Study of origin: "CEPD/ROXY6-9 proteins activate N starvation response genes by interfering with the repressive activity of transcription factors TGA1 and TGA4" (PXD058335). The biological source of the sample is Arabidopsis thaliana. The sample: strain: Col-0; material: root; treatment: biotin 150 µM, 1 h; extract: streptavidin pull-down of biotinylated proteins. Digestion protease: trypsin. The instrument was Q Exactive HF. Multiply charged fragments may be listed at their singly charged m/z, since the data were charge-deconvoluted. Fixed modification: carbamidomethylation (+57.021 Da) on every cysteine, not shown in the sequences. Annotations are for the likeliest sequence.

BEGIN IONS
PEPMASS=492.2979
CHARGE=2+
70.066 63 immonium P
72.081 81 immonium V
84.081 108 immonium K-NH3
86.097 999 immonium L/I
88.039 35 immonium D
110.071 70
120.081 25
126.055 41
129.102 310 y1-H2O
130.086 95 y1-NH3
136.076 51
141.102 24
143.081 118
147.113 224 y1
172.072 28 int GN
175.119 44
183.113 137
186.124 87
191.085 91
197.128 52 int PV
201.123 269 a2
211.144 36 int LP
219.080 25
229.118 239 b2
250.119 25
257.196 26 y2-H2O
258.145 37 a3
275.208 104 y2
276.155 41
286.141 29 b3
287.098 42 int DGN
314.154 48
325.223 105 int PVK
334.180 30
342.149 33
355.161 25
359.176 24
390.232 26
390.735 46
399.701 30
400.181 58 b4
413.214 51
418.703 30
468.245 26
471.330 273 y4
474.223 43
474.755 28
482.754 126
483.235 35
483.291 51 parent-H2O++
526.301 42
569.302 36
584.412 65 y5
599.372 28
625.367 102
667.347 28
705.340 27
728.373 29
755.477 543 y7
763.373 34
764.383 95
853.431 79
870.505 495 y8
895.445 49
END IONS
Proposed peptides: {"LDGNLPVKK": "very strong, 99%"}
Calculated mass: 982.5811 Da | Precursor error: +0.1 ppm | Intensity explained: 69% | Residues whose order the peaks leave open: P6-V7